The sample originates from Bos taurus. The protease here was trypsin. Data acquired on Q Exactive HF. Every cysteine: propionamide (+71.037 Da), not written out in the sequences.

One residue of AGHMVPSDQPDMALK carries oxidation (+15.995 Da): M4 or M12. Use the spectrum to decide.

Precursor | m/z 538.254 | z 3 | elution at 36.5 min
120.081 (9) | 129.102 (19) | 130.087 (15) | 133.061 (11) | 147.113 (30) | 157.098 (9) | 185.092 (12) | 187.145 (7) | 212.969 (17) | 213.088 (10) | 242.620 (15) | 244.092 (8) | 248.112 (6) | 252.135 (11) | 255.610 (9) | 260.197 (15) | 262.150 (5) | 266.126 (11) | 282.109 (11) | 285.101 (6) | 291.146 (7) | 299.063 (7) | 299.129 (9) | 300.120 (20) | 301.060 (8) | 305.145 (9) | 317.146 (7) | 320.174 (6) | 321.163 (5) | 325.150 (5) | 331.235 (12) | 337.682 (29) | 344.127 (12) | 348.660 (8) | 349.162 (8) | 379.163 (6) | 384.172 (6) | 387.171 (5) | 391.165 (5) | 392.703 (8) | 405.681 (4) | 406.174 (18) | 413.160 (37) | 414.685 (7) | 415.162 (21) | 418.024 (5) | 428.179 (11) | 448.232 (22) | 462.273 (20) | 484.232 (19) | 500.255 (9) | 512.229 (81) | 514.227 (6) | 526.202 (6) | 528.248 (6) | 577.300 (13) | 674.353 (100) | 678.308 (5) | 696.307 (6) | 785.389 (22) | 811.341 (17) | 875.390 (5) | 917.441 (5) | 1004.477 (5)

The modification must be on M4, not on M12, to fit b4 at 413.160, b5 at 512.229 and y6 at 674.353. Result: site M4, AGHM[Oxidation]VPSDQPDMALK.

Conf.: 0.99
Peak identities: 129.102 = y1-H2O, 130.087 = y1-NH3, 147.113 = y1, 157.098 = internal PS-CO, 185.092 = internal PS, 213.088 = internal PD, 244.092 = internal DQ, 248.112 = b3-H2O, 260.197 = y2, 266.126 = b3, 282.109 = internal PSD-H2O, 285.101 = internal HM[Oxidation], 300.120 = internal PSD, 305.145 = b6++, 331.235 = y3, 337.682 = y6++, 344.127 = internal PDM, 348.660 = b7++, 349.162 = b4-CH4SO, 384.172 = internal HM[Oxidation]V, 392.703 = y7-H2O++, 406.174 = b8++, 413.160 = b4, 415.162 = internal PDMA, 428.179 = internal PSDQ, 448.232 = b5-CH4SO, 462.273 = y4, 484.232 = a5, 512.229 = b5, 528.248 = internal PDMAL, 577.300 = y5, 674.353 = y6, 678.308 = b7-H2O, 696.307 = b7, 785.389 = y7-NH3, 811.341 = b8, 917.441 = y8, 1004.477 = y9